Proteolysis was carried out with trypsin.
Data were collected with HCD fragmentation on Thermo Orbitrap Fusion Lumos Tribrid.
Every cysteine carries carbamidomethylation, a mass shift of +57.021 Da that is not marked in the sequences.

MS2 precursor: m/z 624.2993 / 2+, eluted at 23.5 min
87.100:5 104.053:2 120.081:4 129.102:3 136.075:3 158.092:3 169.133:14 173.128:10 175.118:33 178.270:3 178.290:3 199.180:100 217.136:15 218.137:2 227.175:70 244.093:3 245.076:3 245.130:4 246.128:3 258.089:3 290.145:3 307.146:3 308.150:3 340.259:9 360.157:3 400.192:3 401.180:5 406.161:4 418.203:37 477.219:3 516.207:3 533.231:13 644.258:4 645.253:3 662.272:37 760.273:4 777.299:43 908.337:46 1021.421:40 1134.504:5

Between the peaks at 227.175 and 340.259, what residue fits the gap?
The spacing of 113.084 matches leucine or isoleucine (L/I), whose residue mass is 113.084.

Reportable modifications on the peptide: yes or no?
No modifications to list.

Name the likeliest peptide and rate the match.
ILLMDEDQDR 99%

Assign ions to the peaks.
104.053: Imm-M
158.092: y1-NH3
175.118: y1
199.180: a2
217.136: internal-LM-CO
227.175: b2
244.093: internal-DQ
245.076: internal-DE
245.130: internal-LM
290.145: y2
340.259: b3
360.157: internal-LMD
400.192: y3-H2O
401.180: y3-NH3
418.203: y3
516.207: y4-NH3
533.231: y4
644.258: y5-H2O
662.272: y5
760.273: y6-NH3
777.299: y6
908.337: y7
1021.421: y8
1134.504: y9

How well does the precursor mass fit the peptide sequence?
The error is -1.8 ppm relative to the theoretical m/z of 624.3005.